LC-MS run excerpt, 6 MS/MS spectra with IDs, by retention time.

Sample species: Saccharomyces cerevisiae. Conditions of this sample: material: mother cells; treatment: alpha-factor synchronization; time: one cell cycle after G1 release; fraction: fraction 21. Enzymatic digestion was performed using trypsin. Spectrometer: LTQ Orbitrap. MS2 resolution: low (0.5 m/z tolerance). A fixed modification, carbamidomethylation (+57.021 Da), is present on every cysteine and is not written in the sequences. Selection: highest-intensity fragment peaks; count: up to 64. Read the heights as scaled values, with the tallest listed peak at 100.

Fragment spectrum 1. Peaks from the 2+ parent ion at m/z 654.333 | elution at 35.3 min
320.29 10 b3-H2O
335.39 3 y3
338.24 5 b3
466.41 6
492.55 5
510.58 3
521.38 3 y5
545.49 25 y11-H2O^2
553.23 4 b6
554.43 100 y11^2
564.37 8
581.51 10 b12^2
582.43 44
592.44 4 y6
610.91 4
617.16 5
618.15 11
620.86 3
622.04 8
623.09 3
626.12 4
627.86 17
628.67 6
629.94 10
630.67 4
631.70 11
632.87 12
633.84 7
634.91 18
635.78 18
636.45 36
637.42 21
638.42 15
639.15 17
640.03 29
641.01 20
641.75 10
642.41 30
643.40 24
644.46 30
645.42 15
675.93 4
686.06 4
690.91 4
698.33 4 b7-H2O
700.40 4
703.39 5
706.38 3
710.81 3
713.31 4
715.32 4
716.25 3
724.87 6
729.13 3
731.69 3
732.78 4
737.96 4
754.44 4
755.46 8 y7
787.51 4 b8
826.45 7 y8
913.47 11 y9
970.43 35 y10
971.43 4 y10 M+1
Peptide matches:
  SLHGSAYASVTSK: 0.99
Formula: C56H90N16O20; Precursor neutral mass: 1306.651 Da

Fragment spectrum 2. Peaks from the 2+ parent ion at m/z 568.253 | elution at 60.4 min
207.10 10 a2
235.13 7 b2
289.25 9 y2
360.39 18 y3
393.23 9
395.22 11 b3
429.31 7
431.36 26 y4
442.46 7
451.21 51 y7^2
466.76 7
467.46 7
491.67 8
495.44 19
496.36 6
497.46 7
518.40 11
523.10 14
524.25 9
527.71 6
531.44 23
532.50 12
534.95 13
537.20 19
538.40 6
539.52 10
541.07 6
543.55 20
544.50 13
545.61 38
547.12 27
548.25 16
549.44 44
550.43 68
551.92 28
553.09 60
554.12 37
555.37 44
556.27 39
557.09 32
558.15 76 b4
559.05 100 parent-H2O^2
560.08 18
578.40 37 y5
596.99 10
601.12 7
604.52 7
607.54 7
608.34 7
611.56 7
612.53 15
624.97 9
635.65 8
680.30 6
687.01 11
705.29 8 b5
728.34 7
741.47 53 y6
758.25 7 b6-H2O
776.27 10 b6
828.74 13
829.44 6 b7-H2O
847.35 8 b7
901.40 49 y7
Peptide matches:
  SFCYFAANR: 0.99
Formula: C51H70N14O14S; Precursor neutral mass: 1134.491 Da

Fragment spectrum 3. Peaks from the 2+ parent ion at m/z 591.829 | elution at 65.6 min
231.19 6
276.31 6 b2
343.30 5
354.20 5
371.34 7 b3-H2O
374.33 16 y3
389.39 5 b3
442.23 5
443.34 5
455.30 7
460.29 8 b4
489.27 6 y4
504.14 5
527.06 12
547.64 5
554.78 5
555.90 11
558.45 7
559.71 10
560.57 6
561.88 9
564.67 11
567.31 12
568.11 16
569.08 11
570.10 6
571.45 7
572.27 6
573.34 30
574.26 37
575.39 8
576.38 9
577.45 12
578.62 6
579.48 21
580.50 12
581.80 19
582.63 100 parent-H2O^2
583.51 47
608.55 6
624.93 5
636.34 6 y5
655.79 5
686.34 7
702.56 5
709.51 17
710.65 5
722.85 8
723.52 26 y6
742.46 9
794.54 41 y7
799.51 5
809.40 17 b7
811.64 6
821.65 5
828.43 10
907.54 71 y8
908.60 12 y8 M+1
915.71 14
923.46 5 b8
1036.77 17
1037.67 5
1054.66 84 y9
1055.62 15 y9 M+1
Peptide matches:
  KFLASFDNLK: 0.99
Formula: C56H87N13O15; Precursor neutral mass: 1181.643 Da

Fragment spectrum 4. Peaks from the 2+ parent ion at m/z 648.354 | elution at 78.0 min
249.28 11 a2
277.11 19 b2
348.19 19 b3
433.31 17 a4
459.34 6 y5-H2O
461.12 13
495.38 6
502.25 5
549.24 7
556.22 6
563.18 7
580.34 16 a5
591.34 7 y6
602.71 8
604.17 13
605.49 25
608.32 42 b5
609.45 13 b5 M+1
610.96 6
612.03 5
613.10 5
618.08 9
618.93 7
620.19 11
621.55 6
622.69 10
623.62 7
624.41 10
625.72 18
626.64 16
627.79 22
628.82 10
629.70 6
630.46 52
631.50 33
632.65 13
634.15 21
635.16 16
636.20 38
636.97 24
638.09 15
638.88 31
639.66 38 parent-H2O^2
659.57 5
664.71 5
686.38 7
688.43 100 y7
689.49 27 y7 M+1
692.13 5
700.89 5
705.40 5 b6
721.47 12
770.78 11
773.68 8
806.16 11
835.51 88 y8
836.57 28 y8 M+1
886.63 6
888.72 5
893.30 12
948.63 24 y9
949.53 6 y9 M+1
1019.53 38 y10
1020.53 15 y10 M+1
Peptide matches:
  YLALFPNSGSVK: 0.90
Formula: C61H94N14O17; Precursor neutral mass: 1294.693 Da

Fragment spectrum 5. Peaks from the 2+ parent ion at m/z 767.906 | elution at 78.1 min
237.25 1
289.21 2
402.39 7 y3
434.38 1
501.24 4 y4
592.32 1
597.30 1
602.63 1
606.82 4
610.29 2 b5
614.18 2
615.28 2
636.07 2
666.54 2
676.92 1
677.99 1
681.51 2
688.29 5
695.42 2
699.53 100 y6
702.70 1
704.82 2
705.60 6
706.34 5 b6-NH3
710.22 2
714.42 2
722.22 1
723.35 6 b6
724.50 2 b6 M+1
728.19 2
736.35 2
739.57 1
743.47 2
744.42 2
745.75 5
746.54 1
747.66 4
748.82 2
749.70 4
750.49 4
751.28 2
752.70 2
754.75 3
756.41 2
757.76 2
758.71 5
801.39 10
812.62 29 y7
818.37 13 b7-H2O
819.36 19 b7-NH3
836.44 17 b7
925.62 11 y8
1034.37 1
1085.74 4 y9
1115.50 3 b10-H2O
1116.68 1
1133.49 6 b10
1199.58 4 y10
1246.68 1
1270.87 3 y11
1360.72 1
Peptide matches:
  TYANCIIPTVINR: 0.99
Formula: C67H111N19O20S; Precursor neutral mass: 1533.797 Da

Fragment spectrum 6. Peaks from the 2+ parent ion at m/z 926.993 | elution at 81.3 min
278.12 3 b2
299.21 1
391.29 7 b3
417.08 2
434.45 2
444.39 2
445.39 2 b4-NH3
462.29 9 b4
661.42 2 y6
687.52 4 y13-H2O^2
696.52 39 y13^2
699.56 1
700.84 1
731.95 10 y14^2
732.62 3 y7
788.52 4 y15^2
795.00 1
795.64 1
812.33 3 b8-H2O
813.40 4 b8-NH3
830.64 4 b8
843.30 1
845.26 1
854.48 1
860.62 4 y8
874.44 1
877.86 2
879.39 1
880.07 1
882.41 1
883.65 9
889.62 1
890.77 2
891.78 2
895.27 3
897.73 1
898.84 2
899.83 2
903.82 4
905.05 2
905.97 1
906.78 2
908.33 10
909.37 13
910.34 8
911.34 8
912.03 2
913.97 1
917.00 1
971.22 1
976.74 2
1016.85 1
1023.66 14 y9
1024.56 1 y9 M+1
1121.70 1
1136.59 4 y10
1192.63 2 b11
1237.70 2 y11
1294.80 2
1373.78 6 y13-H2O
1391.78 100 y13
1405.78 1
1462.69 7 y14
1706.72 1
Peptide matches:
  YNLAPGTLYQANVTSLK: 0.99
Formula: C84H133N21O26; Precursor neutral mass: 1851.971 Da